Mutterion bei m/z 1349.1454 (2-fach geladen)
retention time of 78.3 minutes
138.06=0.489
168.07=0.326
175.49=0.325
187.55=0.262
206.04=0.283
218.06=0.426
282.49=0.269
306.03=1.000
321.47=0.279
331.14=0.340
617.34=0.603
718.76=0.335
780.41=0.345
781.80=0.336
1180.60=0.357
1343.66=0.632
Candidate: GC[+57.0215]LAASFNC[+57.0215]IFLYTGELYPTMIR
Probability: 90%
Chemical formula: C122H185N29O34S3
Calculated mass: 2696.2801 Da
Mass error: -1.4 ppm
Intensity explained: 41%
Residues the ladder does not order: G1-C2, A4-L12, T14-L17, P19-R23
Explained peaks: {"1343.66": "y11+", "617.34": "y5+", "218.06": "b2+", "1180.60": "y10+", "780.41": "y6+", "331.14": "b3+"}

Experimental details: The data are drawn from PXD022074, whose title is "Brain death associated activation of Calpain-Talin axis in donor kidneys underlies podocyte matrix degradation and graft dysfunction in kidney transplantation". organism=Homo sapiens. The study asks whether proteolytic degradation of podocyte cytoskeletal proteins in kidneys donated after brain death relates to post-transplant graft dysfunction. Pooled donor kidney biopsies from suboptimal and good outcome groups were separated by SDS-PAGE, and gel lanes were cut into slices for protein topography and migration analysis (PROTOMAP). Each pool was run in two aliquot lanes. The protein sample was treated with trypsin for digestion. The peptides were measured on Q Exactive HF.